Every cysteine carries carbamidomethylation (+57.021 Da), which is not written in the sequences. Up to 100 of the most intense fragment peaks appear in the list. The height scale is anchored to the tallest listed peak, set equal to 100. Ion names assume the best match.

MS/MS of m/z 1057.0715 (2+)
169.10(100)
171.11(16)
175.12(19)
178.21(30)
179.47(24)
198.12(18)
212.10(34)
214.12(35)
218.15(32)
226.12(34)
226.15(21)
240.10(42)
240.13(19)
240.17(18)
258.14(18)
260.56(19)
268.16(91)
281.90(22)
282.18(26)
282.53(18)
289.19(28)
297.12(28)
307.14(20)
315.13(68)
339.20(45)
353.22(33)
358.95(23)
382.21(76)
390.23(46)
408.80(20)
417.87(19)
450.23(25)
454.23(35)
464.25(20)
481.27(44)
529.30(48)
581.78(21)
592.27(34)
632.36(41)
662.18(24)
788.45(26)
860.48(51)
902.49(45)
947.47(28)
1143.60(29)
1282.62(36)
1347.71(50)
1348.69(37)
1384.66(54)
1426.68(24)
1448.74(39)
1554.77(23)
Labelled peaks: 218.15 y2 +AK, 289.19 y3 +A, 390.23 y4 +T, 632.36 y6 +LE, 788.45 y8 +GV, 902.49 y9 +N, 1347.71 y14, 1448.74 y15 +T, 282.18 b3 +ALP, 353.22 b4 +A, 240.13 internal VTG-H2O, 258.14 internal VTG, 268.16 internal PAV, 382.21 internal PAVN, 481.27 internal PAVNV
Candidates, best first: {"ALPAVNVTGSSTINGVLETAAK": "fairly confident"}
Modifications: none | Calculated monoisotopic mass: 2112.1426 Da | Precursor error: -6.7 ppm | Cleavages seen: 10 of 21 | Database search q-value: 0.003 | Order taken from the database: A1-P3, V5-V7, G9-I13, G15-V16, L17-E18, A21-K22

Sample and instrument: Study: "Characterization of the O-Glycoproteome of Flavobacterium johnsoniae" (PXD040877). Species: Flavobacterium johnsoniae UW101. Recorded for this sample: strain: UW101; material: soluble fraction; extract: SDS-PAGE gel bands, trypsin digest. The peptides come from proteins digested with trypsin. For these measurements the instrument was Orbitrap Fusion Lumos.